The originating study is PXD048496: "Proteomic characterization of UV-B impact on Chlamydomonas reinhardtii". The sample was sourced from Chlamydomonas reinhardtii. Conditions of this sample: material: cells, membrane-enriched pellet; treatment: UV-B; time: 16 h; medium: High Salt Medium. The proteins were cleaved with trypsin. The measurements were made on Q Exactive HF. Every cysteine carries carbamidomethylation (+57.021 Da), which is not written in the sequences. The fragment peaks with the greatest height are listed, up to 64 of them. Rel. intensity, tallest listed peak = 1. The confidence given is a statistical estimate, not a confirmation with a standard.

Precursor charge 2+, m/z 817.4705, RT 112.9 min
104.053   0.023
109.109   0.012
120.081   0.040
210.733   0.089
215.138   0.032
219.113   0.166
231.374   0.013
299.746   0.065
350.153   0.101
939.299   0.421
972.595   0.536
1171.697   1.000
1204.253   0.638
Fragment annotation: 972.595 is y10; 1171.697 is y13; 219.113 is b2; 350.153 is b3; 215.138 is int LT; 104.053 is imm M; 120.081 is imm F
Peptide: FAMLGAAGIILTSIGAK [fairly confident, 90%]
Mods: none; Molecular formula: C75H128N18O20S; Calculated mass: 1632.9273 Da; Bonds covered: 4 of 16; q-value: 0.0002; Neutral mass: 1632.926 Da